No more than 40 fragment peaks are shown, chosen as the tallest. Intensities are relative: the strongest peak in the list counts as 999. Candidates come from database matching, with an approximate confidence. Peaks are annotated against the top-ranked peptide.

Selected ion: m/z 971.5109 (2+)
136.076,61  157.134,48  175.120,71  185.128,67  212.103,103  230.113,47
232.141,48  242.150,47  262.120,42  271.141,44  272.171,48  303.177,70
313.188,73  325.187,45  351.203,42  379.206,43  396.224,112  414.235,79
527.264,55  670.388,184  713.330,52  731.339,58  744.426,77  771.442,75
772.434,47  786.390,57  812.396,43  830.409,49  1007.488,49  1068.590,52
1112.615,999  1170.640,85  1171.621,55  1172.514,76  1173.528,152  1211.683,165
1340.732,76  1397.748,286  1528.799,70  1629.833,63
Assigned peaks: 157.134 a2, 175.120 y1, 185.128 b2, 212.103 internal QT-H2O, 230.113 internal QT, 242.150 internal LQ, 272.171 y2, 313.188 b3, 396.224 b4-H2O, 414.235 b4, 527.264 b5-H2O, 670.388 y6, 713.330 b7-H2O, 731.339 b7, 771.442 y7, 812.396 b8-H2O, 830.409 b8, 1112.615 y10, 1211.683 y11, 1340.732 y12, 1397.748 y13, 1528.799 y14, 1629.833 y15
Possible sequences:
* ALQTMGEVPMLTPLSTPR (near certain)
Molecular formula: C84H144N22O26S2 | Theoretical neutral mass: 1941.0064 Da | Error: +0.5 ppm | Intensity explained: 73% | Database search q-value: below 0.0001 | Protein match: Serine/threonine protein kinase (MXAN_0871, Q1DDZ1) | Residues: 291-308 | Taxon: Myxococcus xanthus | Stretches of unproven order: A1-L2, P9-L11, P13-T16

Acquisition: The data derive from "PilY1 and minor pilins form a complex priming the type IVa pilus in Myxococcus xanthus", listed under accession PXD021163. This one is from Myxococcus xanthus DK 1622. Recorded for this sample: strain: DK1622 derivative. Proteins were digested with trypsin. Instrument | Q Exactive.